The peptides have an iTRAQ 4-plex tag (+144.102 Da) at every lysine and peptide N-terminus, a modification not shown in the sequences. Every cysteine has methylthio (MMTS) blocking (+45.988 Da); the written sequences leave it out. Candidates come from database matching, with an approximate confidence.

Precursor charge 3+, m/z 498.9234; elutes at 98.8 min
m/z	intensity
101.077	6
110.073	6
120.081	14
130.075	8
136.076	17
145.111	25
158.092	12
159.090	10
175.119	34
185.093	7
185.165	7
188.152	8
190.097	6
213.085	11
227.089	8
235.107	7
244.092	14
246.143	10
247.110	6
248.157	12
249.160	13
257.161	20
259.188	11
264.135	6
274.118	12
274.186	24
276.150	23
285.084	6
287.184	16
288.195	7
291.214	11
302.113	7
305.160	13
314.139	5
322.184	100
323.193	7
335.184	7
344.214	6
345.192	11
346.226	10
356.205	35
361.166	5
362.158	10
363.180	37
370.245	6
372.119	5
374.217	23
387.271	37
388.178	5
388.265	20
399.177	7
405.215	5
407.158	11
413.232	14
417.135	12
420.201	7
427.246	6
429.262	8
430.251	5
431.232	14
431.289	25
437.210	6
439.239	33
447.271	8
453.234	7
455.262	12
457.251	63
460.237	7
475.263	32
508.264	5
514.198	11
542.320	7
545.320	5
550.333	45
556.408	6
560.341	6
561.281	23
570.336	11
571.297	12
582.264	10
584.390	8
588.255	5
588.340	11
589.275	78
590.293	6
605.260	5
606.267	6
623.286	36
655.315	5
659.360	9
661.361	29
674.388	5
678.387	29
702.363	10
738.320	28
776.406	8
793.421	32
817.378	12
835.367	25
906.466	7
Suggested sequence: MSPEIDQYLVR
Assignment confidence: 99%
Molecular formula: C63[13C]3H107N16[15N]O20S | Error: -12.4 ppm | Bonds covered: 10 of 10 | Source protein: CbbQ/NirQ/NorQ/GpvN family protein (p30, Q9X9L2) | Observed mass: 1493.748 Da | Residues the ladder does not order: none
Peak identities:
m/z 175.119: y1+ +R
m/z 274.186: y2+ +V
m/z 387.271: y3+ +L
m/z 550.333: y4+ +Y
m/z 678.387: y5+ +Q
m/z 793.421: y6+ +D
m/z 276.150: b1+ +M
m/z 363.180: b2+ +S
m/z 460.237: b3+ +P
m/z 589.275: b4+ +E
m/z 702.363: b5+ +I
m/z 817.378: b6+ +D
m/z 158.092: y1-NH3+
m/z 257.161: y2-NH3+
m/z 370.245: y3-NH3+
m/z 661.361: y5-NH3+
m/z 776.406: y6-NH3+
m/z 248.157: a1+
m/z 335.184: a2+
m/z 561.281: a4+
m/z 405.215: QYL internal
m/z 407.158: DQY internal
m/z 136.076: imm(Y)

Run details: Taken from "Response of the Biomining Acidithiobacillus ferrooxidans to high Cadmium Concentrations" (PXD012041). organism=Acidithiobacillus ferrooxidans ATCC 53993. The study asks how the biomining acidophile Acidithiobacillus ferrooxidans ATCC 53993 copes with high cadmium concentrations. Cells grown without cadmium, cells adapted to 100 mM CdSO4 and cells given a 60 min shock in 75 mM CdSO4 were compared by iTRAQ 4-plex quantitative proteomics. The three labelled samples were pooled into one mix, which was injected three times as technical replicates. Recorded for this sample: strain: ATCC 53993; material: cells; itraq mix: control (114), adapted to 100 mM CdSO4 (115), 60 min shock in 75 mM CdSO4 (116). Proteins were subjected to digestion with trypsin. The peptides were measured on TripleTOF 5600.